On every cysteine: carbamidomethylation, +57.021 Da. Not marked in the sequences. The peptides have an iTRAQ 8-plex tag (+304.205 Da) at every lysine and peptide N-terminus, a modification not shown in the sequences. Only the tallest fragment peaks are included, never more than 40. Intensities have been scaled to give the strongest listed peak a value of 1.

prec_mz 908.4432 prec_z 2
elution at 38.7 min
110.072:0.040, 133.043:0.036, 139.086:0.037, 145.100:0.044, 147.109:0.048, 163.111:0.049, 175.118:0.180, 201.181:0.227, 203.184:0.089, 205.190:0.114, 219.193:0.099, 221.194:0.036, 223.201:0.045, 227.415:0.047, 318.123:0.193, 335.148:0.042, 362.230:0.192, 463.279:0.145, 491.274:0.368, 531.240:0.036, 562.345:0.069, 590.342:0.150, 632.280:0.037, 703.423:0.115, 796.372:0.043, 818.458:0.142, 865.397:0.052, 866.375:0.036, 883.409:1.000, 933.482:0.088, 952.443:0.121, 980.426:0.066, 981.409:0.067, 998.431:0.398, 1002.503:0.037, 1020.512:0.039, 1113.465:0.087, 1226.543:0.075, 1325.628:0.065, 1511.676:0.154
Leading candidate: GEVLDN(deam)SFTGGVCR (confidence 99%)
Modifications: deamidation on N6
Chemical formula: C69[13C]7H122N21[15N]O27S
Calculated monoisotopic mass: 1814.8776 Da
Precursor mass error: -3.1 ppm
Share of listed intensity explained: 75%
Observed mass: 1814.872 Da
Interpreted peaks:
133.043 imm C(cam)
175.118 y1
318.123 y2-NH3
335.148 y2
362.230 b1
463.279 a2
491.274 b2
531.240 y5-NH3
562.345 a3
590.342 b3
632.280 y6-NH3
703.423 b4
796.372 y7
818.458 b5
865.397 y8-H2O
866.375 y8-NH3
883.409 y8
933.482 b6
980.426 y9-H2O
981.409 y9-NH3
998.431 y9
1002.503 b7-H2O
1020.512 b7
1113.465 y10
1226.543 y11

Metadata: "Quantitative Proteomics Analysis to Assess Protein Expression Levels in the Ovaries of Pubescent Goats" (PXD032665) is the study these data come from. The sample was obtained from Capra hircus. Recorded for this sample: strain: Anhui white goat; material: ovary; itraq mix: prepubertal and pubertal ovaries. The digestion used trypsin. MS/MS acquired on Q Exactive HF.